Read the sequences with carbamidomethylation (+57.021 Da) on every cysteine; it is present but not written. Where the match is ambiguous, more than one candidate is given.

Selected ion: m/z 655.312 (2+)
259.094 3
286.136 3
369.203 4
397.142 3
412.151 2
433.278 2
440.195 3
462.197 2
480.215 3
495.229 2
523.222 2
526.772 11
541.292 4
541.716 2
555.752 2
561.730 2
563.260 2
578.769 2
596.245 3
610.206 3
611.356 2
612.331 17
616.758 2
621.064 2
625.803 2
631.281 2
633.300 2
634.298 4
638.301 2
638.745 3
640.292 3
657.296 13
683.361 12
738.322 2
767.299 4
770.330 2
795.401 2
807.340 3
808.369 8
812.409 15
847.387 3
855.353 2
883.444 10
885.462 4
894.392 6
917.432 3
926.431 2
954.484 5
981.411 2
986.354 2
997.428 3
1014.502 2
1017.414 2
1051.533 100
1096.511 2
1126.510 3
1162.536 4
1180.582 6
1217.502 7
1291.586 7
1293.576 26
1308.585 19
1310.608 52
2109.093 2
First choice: EEPAAEAAPAEPK
Reliability: confident
Monoisotopic mass: 1308.6198 Da; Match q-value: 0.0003; From protein: 14-3-3 domain-containing protein (PDIGIT_LOCUS12876, A0A9W4UN16); Position in protein: 255-267; Species: Periconia digitata; Neutral mass: 1308.609 Da; Order not shown by the fragments: P9-K13
Fragment annotation: y5 (541.29) | y6 (612.33) | y7 (683.36) | y8 (812.41) | y9 (883.44) | y10 (954.48) | y11 (1051.53) | y12 (1180.58) | b2 (259.09)

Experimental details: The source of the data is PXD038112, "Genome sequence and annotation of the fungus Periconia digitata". organism=Periconia digitata. Proteomic data were generated to support genome annotation of the fungus Periconia digitata, grown in several liquid media. Mycelium proteins were extracted sequentially with different buffers and analysed by LC-MS/MS. Experimental condition: strain: Y3 (CNCM I-4278); material: mycelium. Proteolytic enzyme: trypsin. The instrument used was timsTOF Pro.